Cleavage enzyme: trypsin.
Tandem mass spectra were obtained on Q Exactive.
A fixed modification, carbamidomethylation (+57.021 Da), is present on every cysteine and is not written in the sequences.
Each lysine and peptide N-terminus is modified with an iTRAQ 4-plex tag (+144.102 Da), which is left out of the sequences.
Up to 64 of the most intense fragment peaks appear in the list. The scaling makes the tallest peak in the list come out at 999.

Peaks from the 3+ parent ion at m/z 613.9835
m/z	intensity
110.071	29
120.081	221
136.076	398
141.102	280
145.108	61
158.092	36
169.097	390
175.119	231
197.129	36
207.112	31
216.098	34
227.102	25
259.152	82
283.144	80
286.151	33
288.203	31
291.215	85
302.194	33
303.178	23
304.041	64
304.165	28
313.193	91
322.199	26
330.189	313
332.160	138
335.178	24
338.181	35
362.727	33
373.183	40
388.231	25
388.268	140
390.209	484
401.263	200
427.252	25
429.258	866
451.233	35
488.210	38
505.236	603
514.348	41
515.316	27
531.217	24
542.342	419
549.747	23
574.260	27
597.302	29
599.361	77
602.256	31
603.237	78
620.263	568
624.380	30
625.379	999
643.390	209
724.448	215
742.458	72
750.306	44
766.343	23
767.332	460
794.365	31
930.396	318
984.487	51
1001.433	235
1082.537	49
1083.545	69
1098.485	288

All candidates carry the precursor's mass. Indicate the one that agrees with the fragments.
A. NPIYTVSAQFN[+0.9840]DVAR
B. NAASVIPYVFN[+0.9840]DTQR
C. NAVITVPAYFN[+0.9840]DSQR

The answer is NAVITVPAYFN[+0.9840]DSQR, option C. b and y ions matched to peaks: 2 for A, 4 for B and 16 for C.

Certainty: confident
Matched peaks: 120.081 imm(F), 136.076 imm(Y), 141.102 internal-PA-CO, 145.108 tag ion, 158.092 y1-NH3, 169.097 internal-PA, 175.119 y1, 197.129 internal-VP, 216.098 internal-SQ, 259.152 b1, 286.151 y2-NH3, 302.194 a2, 303.178 y2, 330.189 b2, 332.160 internal-PAY, 373.183 y3-NH3, 390.209 y3, 401.263 a3, 429.258 b3, 488.210 y4-NH3, 505.236 y4, 514.348 a4, 542.342 b4, 549.747 y9++, 602.256 y5-H2O, 603.237 y5-NH3, 620.263 y5, 625.379 b5-H2O, 643.390 b5, 724.448 b6-H2O, 742.458 b6, 750.306 y6-NH3, 767.332 y6, 930.396 y7, 1001.433 y8, 1098.485 y9